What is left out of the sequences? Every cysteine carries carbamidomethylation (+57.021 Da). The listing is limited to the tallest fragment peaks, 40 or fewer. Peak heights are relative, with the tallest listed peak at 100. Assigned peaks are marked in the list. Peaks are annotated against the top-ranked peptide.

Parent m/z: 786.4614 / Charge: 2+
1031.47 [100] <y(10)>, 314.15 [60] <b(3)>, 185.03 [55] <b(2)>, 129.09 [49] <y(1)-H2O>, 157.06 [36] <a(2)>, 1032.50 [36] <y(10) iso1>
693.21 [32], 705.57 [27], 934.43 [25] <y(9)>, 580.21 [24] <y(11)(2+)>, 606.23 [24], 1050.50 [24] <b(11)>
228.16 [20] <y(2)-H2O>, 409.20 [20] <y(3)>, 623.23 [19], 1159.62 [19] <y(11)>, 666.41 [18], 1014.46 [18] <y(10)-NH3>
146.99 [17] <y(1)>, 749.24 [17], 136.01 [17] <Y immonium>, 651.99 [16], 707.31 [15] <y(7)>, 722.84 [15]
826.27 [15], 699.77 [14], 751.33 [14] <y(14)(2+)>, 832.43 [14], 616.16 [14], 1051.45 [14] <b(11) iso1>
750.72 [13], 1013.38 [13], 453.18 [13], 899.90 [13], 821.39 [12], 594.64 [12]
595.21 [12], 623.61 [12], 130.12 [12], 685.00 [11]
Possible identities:
* ALEVKPNLGAGIYVK (high, 99%)
Molecular formula: C73H122N18O20
Error: -0.0 ppm
Matched intensity: 62%
Protein's organism: Trichodesmium erythraeum
Precursor neutral mass: 1570.908 Da
Residues the ladder does not order: N7-L8, G9-G11, Y13-V14

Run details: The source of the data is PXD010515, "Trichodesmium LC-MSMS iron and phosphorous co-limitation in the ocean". In terms of species, the sample is from Trichodesmium erythraeum IMS101. Sample details: strain: IMS101. Digestion of the proteins employed trypsin. Instrument of acquisition: Orbitrap Fusion. Fragment m/z values are accurate only to about 0.5.